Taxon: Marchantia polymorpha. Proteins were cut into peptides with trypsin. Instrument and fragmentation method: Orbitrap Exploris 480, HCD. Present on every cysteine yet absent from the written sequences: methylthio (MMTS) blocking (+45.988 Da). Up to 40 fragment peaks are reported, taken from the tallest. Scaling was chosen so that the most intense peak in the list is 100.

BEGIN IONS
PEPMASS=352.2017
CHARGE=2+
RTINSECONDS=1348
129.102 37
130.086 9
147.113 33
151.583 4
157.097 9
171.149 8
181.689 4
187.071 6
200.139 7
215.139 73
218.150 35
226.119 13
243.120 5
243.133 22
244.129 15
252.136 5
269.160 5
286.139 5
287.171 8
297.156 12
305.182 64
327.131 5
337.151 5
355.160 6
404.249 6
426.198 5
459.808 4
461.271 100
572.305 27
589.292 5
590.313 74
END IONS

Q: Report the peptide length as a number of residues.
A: 7 residues in total.

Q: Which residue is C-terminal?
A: Lysine (K).

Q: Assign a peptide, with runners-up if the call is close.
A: LEGVSAK
Certainty: 99%

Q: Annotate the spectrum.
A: 129.102 is y(1)-H2O | 130.086 is y(1)-NH3 | 147.113 is y(1) | 157.097 is int GV | 187.071 is int EG | 200.139 is y(2)-H2O | 215.139 is a(2) | 218.150 is y(2) | 226.119 is int GVS-H2O | 243.133 is b(2) | 244.129 is int GVS | 286.139 is int EGV | 287.171 is y(3)-H2O | 305.182 is y(3) | 404.249 is y(4) | 461.271 is y(5) | 572.305 is y(6)-H2O | 590.313 is y(6)

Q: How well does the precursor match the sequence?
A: Theoretical m/z 352.2029; mass error -3.3 ppm.

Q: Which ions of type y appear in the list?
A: y1, y2, y3, y4, y5 and y6.